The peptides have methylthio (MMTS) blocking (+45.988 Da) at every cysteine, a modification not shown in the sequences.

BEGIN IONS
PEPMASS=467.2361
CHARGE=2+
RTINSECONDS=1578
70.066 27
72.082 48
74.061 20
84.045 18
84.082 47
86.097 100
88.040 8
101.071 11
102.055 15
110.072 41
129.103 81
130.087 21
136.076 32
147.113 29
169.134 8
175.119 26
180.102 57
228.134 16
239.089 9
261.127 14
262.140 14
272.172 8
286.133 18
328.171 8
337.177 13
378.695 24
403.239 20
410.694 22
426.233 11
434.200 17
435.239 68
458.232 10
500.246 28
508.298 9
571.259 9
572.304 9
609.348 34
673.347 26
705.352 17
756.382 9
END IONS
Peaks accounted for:
  175.119 y1 +R
  435.239 y3 +LM[Oxidation]
  572.304 y4 +H
  673.347 y5 +T
  337.177 y5++
  410.694 y6++ +M[Oxidation]
  261.127 b2 +IM[Oxidation]
  508.298 y4-CH4SO
  609.348 y5-CH4SO
  328.171 y5-H2O++
  756.382 y6-CH4SO
  378.695 y6-CH4SO++
  458.232 prec-H2O++
  74.061 immonium T
  86.097 immonium L/I
  110.072 immonium H
Match: IM[Oxidation]THLM[Oxidation]R, 99%
Modified residues: oxidation on M2 and oxidation on M6; Calculated mass: 932.4572 Da; Backbone bonds with an ion: 5 of 6; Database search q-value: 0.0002; Protein's organism: Homo sapiens; Residues the ladder does not order: L5-M6

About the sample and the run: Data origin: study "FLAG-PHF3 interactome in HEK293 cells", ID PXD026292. Organism: Homo sapiens. The protease used was trypsin. Instrument = Q Exactive; fragmentation = HCD.